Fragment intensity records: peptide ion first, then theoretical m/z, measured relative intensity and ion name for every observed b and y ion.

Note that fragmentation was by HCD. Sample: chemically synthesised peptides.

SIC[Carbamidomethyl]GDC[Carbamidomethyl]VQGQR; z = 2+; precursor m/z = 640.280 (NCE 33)
175.119 <18> y1
201.123 <27> b2
303.178 <6> y2
360.199 <62> y3
361.154 <13> b3
374.182 <1> y6++
431.695 <1> y7++
488.258 <60> y4
533.202 <2> b5
540.221 <66> y9++
587.326 <26> y5
596.763 <2> y10++
747.357 <44> y6
862.384 <27> y7
919.405 <96> y8
1079.436 <100> y9

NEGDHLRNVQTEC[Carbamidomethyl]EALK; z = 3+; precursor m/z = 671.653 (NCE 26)
147.113 <17> y1
244.093 <22> b2
260.197 <4> y2
331.234 <4> y3
416.141 <4> b4
468.718 <9> b8++
518.252 <22> b9++
553.200 <9> b5
582.281 <22> b10++
632.805 <4> b11++
674.338 <17> y11++
697.326 <4> b12++
730.880 <17> y12++
749.350 <4> y6
799.409 <35> y13++
841.863 <17> b14++
850.398 <22> y7
856.923 <13> y14++
877.382 <39> b15++
885.434 <100> y15++
933.924 <13> b16++
949.955 <9> y16++
978.456 <13> y8

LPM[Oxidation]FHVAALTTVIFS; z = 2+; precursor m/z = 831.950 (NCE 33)
106.050 <3> y1
211.144 <9> b2
253.118 <91> y2
366.202 <9> y3
406.710 <11> b7++
442.228 <100> b8++
498.770 <83> b9++
505.248 <3> b4
549.294 <23> b10++
599.818 <20> b11++
642.307 <14> b5
649.352 <6> b12++
741.375 <31> b6
775.408 <6> y14++
812.412 <17> b7
883.449 <71> b8
996.534 <54> b9
1097.581 <20> b10
1198.629 <20> b11
1297.697 <31> b12
1410.781 <11> b13

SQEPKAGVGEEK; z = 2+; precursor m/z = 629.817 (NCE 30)
147.113 <19> y1
216.098 <77> b2
276.155 <15> y2
345.140 <36> b3
457.751 <22> y9++
462.219 <15> y4
492.243 <2> b10++
522.272 <3> y10++
586.301 <3> y11++
618.309 <12> y6
641.325 <7> b6
689.346 <17> y7
797.415 <3> b8
817.441 <8> y8
914.494 <100> y9
983.479 <13> b10
1043.537 <23> y10
1112.522 <10> b11

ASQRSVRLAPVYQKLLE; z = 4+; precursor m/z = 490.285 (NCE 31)
148.060 <18> y1
261.145 <4> y2
323.858 <8> b9+++
356.209 <2> b10+++
393.222 <2> b7++
397.226 <4> y6++
449.764 <5> b8++
485.283 <100> b9++
502.324 <10> y4
533.809 <5> b10++
558.002 <1> y14+++
566.665 <12> b15+++
583.344 <80> b11++
604.360 <8> b16+++
629.699 <1> y16+++
630.382 <10> y5
664.875 <12> b12++
728.905 <11> b13++
792.952 <5> b14++
793.445 <12> y6
849.494 <1> b15++